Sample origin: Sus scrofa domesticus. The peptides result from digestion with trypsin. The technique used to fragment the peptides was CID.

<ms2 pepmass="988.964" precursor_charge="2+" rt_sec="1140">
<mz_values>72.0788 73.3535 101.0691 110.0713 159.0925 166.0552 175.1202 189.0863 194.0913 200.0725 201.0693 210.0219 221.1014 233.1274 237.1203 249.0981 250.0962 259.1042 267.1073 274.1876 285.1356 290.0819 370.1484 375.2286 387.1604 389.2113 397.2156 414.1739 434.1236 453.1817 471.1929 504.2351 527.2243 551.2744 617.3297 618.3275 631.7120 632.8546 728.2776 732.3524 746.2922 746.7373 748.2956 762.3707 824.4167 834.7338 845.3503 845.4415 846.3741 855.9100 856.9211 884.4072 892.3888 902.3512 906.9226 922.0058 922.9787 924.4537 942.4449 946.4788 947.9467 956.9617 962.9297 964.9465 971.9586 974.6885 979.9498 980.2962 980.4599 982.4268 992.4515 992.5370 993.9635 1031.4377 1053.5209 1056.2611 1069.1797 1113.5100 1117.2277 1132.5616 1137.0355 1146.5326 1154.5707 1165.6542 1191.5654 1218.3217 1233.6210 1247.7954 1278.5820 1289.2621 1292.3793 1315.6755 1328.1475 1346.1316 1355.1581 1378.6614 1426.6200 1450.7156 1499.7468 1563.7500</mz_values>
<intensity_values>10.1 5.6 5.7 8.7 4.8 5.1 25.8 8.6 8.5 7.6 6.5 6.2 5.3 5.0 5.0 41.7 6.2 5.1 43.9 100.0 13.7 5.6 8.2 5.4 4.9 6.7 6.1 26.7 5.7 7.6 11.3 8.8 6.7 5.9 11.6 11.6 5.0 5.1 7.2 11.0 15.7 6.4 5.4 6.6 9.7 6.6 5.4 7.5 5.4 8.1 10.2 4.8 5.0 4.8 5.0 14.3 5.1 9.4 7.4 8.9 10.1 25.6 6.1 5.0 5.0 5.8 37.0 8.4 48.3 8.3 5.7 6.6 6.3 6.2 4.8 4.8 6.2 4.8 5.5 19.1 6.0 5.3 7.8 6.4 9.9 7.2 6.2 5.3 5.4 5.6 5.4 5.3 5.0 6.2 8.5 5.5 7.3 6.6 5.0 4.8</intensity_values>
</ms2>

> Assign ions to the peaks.
y2+ 274.1876; p-NH3++ 980.4599; b2+ 267.1073; b2-H2O+ 249.0981; p-H2O++ 979.9498; b3+ 414.1739; y1+ 175.1202; p-CH4SO++ 956.9617; y9+ 1132.5616; b7+ 746.2922; int(HF) 285.1356; y5+ 617.3297; b4+ 471.1929; y6+ 732.3524; imm. V 72.0788; y16++ 924.4537; y8+ 946.4788; y4+ 504.2351; imm. H 110.0713; y15++ 855.9100; b4-H2O+ 453.1817; y7+ 845.4415; b7-H2O+ 728.2776; y3+ 389.2113; b9+ 1031.4377; y11+ 1378.6614; b8+ 845.3503; y14-CH4SO+ 1499.7468; imm. W 159.0925; y14+ 1563.7500

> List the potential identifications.
EHFGGAM(ox)VWTLDLDDVR
Certainty: 99%

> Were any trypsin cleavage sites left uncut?
No missed cleavages.

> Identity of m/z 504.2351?
What appears at m/z 504.2351 is y4+, namely the last 4 residues (DDVR), charge 1+.

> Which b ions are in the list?
b2, b3, b4, b7, b8 and b9.